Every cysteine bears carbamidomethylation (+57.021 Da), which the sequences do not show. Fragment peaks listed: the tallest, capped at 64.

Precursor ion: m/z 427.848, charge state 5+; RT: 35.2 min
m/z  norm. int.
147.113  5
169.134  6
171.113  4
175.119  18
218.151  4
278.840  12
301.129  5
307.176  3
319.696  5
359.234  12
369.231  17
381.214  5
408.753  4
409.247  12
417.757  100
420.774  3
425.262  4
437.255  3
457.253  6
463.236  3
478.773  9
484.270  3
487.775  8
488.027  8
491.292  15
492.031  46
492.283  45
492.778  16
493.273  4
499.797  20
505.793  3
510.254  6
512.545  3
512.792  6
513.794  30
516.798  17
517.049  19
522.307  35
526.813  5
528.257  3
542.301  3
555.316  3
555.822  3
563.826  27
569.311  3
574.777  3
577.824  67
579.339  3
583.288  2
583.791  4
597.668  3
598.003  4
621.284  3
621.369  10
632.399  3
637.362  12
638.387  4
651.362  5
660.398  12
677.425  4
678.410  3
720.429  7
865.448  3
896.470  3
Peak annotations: 175.12 -> y1, 425.26 -> y3, 638.39 -> y5, 319.70 -> y5^2+, 369.23 -> y6^2+, 417.76 -> y7^2+, 278.84 -> y7^3+, 491.29 -> y8^2+, 555.32 -> y9^2+, 171.11 -> b2, 457.25 -> b9^2+, 513.79 -> b10^2+, 577.82 -> b11^2+, 651.36 -> b12^2+, 720.43 -> y6-NH3, 409.25 -> y7-NH3^2+, 896.47 -> b9-NH3, 569.31 -> b11-NH3^2+, 660.40 -> int PVGRIH, 555.82 -> y9^2+ 13C
Candidates, best first:
1. AVSRSQRAGLQFPVGRIHR [99%]
PTMs: none; Calculated monoisotopic mass: 2134.1984 Da; Share of listed intensity explained: 45%; Measured neutral mass: 2134.204 Da; Residues the ladder does not order: A1-V2, S3-G9, G15-R16, I17-H18

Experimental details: Source organism: Homo sapiens. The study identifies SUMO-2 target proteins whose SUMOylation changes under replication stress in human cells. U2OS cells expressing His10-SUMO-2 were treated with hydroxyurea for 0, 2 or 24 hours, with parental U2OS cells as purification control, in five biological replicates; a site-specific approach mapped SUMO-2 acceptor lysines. Sample conditions: strain: U2OS; treatment: hydroxyurea; time: 24 h; extract: His10-SUMO-2 conjugate purification (denaturing). Enzyme: trypsin. Fragmentation | HCD.